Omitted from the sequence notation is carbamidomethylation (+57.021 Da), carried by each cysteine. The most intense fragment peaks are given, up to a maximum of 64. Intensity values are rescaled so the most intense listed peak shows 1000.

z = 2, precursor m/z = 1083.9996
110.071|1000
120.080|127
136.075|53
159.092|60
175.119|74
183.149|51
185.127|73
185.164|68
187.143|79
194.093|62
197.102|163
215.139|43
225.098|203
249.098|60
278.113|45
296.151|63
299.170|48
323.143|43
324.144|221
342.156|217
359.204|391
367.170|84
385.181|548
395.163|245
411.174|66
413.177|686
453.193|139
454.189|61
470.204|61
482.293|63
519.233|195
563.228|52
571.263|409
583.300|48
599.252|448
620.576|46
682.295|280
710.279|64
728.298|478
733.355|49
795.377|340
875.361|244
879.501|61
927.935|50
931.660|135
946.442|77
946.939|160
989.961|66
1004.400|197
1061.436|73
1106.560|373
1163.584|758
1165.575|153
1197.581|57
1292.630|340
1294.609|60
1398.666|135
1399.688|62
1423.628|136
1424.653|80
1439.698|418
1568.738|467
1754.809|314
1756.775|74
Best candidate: TSSHWEFEGPTIIYCPSR 99%
Mass error: +0.3 ppm
Backbone bonds with an ion: 13 of 17
From protein: Bifunctional 3'-5' exonuclease/ATP-dependent helicase WRN (WRN, Q14191)
Residues: 757-774
Neutral mass: 2165.985 Da
Order not shown by the fragments: T1-S2, P10-I12, P16-S17
What each peak is: 110.07 is Imm-H, 120.08 is Imm-F, 136.08 is Imm-Y, 159.09 is Imm-W, 175.12 is y1, 187.14 is int(TI-CO), 197.10 is int(SH-CO), 215.14 is int(TI), 225.10 is int(SH), 296.15 is int(HW-CO), 324.14 is int(HW), 359.20 is y3, 385.18 is a4, 395.16 is b4-H2O, 411.17 is int(SHW), 413.18 is b4, 519.23 is y4, 571.26 is a5, 599.25 is b5, 682.30 is y5, 710.28 is b6-H2O, 728.30 is b6, 795.38 is y6, 875.36 is b7, 946.44 is y15 2+, 946.94 is y15 2+ iso1, 989.96 is y16 2+, 1004.40 is b8, 1061.44 is b9, 1106.56 is y9, 1163.58 is y10, 1292.63 is y11, 1439.70 is y12, 1568.74 is y13, 1754.81 is y14

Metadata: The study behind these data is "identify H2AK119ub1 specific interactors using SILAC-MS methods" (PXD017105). Species sampled: Homo sapiens. Sample conditions: strain: HEK293T; material: nuclear extract pull-down; extract: mononucleosome pull-down, in-gel digest; bait: H2AK119ub1 mononucleosome and unmodified H2A mononucleosome mixed. Proteins were subjected to digestion with trypsin. Measured on Q Exactive (HCD).